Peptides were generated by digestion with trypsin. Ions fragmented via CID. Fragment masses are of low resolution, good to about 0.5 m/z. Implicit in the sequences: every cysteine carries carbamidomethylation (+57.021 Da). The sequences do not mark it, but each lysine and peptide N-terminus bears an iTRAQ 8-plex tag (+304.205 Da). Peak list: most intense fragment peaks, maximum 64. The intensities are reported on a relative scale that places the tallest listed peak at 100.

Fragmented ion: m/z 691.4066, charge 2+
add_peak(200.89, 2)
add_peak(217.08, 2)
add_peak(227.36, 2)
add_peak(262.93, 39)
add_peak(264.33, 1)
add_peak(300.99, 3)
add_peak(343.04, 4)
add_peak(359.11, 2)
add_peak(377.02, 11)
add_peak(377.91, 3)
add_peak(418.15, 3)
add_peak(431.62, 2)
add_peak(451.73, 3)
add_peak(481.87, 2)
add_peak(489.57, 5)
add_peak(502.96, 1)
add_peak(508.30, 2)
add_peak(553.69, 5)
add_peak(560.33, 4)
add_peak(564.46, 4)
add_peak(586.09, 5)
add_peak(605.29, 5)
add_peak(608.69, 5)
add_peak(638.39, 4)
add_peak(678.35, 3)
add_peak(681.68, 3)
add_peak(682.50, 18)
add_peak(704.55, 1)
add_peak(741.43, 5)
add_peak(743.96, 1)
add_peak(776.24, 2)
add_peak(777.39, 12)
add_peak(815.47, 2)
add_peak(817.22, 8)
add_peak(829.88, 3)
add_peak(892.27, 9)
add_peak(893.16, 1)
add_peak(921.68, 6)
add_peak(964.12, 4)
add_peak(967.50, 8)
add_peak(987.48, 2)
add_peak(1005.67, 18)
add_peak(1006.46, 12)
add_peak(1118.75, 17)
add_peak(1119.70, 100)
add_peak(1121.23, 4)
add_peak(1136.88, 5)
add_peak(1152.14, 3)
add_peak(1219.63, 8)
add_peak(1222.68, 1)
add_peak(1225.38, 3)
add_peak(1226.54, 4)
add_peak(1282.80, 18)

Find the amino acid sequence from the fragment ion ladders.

For the precursor at m/z 691.4066 in charge state 2+, the neutral mass is 1380.799 Da.

The y series goes from the C-terminus, and its starting value is water plus a proton (19.018):
y2 262.93: +243.91 = a gap, perhaps D + E, or F + P, or L/I + M, or M(+15.99) + P
y3 377.02: +114.09 = N
y5 605.29: +228.27 = a gap, perhaps D + L/I, or E + V, or M + P, or N + N
y7 817.22: +211.93 = a gap, perhaps D + P, or L/I + V
From the last y ion to the intact peptide (MH+): 564.59 = a gap, perhaps E + M, or F + L/I, or L/I + M(+15.99), or P + Y, after taking off the terminal +304.21

b series, N-terminal residue first, counted from a proton (1.007):
b1 418.15: +417.14 = L/I with the terminal +304.21
b3 678.35: +260.20 = a gap, perhaps E + M, or F + L/I, or L/I + M(+15.99), or P + Y
b4 777.39: +99.04 = V
b5 892.27: +114.88 = D
b6 1005.67: +113.40 = L/I
b7 1119.70: +114.03 = N
Delta mass, final b ion to full peptide (MH+ minus water): 244.10 = a gap, perhaps D + E, or F + P, or L/I + M, or M(+15.99) + P

The complement of y 817.22 lies 147.44 from b 418.15: F
The complement of y 817.22 lies 112.76 from b 678.35: L/I

Together the steps give LFLVDLN<243.91>, with each open stretch written as its mass. L is written for L/I.

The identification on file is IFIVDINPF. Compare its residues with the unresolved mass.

The gap of 243.91 is PF, calculated 244.121.
Calculated mass 1380.796 Da; observed 1380.799 Da.

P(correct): 0.99
Fragment assignments:
mz,ion
262.93,y2
377.02,y3
605.29,y5
817.22,y7
418.15,b1
678.35,b3
777.39,b4
892.27,b5
1005.67,b6
1119.70,b7
359.11,y3-H2O
987.48,b6-H2O
682.50,p-H2O^2
377.91,y3 iso1
893.16,b5 iso1